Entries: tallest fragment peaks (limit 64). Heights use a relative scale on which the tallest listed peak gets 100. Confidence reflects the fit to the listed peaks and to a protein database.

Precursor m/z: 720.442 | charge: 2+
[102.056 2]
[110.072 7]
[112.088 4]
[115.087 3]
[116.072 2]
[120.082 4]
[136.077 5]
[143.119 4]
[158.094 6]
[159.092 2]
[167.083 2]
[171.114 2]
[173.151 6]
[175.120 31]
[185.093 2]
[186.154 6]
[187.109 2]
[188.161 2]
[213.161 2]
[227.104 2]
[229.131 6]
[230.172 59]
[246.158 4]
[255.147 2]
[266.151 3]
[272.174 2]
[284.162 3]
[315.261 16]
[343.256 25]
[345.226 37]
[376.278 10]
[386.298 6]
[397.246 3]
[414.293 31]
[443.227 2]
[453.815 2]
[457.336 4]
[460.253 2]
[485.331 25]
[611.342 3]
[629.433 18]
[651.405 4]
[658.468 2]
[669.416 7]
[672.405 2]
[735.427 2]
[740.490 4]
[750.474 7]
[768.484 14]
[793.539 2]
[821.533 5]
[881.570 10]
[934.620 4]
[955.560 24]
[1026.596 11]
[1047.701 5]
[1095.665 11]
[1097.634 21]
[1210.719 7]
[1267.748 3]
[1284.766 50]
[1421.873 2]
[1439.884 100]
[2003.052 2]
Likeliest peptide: (+229.16)-LAAPSVLVDVAR
Posterior probability: 99%
Modified residues: a TMT 6/10/11-plex tag on the N-terminus
Calculated monoisotopic mass: 1438.8711 Da
Matched intensity: 76%
Bond coverage: 10 of 11
Taxon: Cupriavidus necator
Labelled peaks: p at 1439.884; cleaved tag at 230.172; y3 at 345.226; y1 at 175.120; b2 at 414.293; b1 at 343.256; b3 at 485.331; y9 at 955.560; y11 at 1097.634; a1 at 315.261; b6 at 768.484; b9 at 1095.665; y10 at 1026.596; b7 at 881.570; b5 at 669.416; b6-H2O at 750.474; y1-NH3 at 158.094; a2 at 386.298; y2-NH3 at 229.131; a3 at 457.336; y2 at 246.158; b5-H2O at 651.405; R-NH3 immonium at 112.088; int. VA-CO at 143.119; a6 at 740.490; int. PSVLVD at 611.342; int. PSV-H2O at 266.151; int. PSV at 284.162; int. PSVL at 397.246; y4 at 460.253; y6 at 672.405; int. PS-H2O at 167.083; int. PS at 185.093; int. SV at 187.109; int. VA at 171.114; y4-NH3 at 443.227; int. VL at 213.161

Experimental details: Material from Cupriavidus necator H16 was analysed. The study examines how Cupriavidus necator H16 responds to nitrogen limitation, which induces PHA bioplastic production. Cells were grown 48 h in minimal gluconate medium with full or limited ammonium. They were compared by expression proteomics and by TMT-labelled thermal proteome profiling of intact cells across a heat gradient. Experimental condition: strain: H16; material: cells. Peptides were generated by digestion with trypsin. Instrument of acquisition: Q Exactive. Fragment peaks have been charge-reduced to 1+ wherever their charge could be determined.